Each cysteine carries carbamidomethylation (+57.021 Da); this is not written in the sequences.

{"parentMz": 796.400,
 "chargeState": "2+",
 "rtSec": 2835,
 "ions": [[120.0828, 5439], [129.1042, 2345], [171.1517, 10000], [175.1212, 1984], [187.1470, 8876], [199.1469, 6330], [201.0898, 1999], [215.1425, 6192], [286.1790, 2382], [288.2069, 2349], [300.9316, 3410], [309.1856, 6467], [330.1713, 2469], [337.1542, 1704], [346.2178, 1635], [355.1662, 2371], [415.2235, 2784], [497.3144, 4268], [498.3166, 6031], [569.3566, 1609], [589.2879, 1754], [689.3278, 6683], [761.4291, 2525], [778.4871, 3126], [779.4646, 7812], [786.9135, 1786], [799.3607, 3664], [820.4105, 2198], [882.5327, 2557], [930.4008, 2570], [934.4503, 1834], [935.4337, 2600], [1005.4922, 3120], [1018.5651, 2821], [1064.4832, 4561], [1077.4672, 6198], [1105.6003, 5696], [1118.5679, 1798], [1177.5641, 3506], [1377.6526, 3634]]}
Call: TIAELEDDMKEAAR
Chance of being right: 0.99
Mods: none
Theoretical neutral mass: 1590.7559 Da
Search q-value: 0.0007
Source protein: UvrABC system protein B (uvrB, A0A1D2LJC5)
Residues: 616-629
Observed mass: 1590.785 Da
Stretches of unproven order: T1-I2, D8-A13
Peak identities: 175.1212 -> y1 | 187.1470 -> a2 | 215.1425 -> b2 | 286.1790 -> b3 | 415.2235 -> b4 | 589.2879 -> y10^2 | 689.3278 -> y12^2 | 820.4105 -> y7 | 935.4337 -> y8 | 1064.4832 -> y9 | 1177.5641 -> y10 | 1377.6526 -> y12

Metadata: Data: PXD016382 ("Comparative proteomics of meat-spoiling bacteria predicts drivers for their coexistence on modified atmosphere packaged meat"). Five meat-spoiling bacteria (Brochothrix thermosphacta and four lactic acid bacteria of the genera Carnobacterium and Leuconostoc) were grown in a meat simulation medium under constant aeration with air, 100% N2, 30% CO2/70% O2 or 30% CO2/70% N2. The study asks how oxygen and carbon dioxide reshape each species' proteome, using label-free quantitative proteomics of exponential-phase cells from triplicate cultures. Sample details: material: bacterial cells; medium: meat simulation medium; time: exponential growth phase. Proteins were subjected to digestion with trypsin. Fragment spectra were generated by HCD and measured on Q Exactive HF-X.